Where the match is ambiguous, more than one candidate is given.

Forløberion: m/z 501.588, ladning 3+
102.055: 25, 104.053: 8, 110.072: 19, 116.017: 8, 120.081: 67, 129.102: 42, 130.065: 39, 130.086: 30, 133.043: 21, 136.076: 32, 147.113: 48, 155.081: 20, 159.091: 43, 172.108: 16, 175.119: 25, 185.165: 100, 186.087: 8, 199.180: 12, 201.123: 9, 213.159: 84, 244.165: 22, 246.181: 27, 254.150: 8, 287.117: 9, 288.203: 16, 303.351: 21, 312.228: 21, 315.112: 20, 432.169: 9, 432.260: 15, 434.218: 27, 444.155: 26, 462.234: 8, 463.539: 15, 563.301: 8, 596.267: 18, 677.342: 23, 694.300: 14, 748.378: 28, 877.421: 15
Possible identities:
- LVVPGC[Carbamidomethyl]EANMWVK (secure)
PTMs: carbamidomethylation on C6
Elemental formula: C67H107N17O18S2
Theoretical neutral mass: 1501.7421 Da
Explained intensity: 64%
Bonds covered: 9 of 12
Residues the ladder does not order: L1-V2, P4-C6
Peak identities:
m/z 102.06: immonium E
m/z 104.05: immonium M
m/z 129.10: y1-H2O
m/z 130.09: y1-NH3
m/z 133.04: immonium C(cam)
m/z 147.11: y1
m/z 155.08: internal-PG
m/z 159.09: immonium W
m/z 185.17: a2
m/z 186.09: internal-AN
m/z 213.16: b2
m/z 246.18: y2
m/z 254.15: internal-VPG
m/z 312.23: b3
m/z 315.11: internal-PGC[Carbamidomethyl]
m/z 432.17: internal-NMW
m/z 432.26: y3
m/z 444.16: internal-PGC[Carbamidomethyl]E
m/z 563.30: y4
m/z 596.27: y10(2+)
m/z 677.34: y5
m/z 748.38: y6
m/z 877.42: y7

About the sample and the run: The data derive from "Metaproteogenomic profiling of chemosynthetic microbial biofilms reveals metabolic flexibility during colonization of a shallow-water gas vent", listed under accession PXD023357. Protein cleavage by trypsin.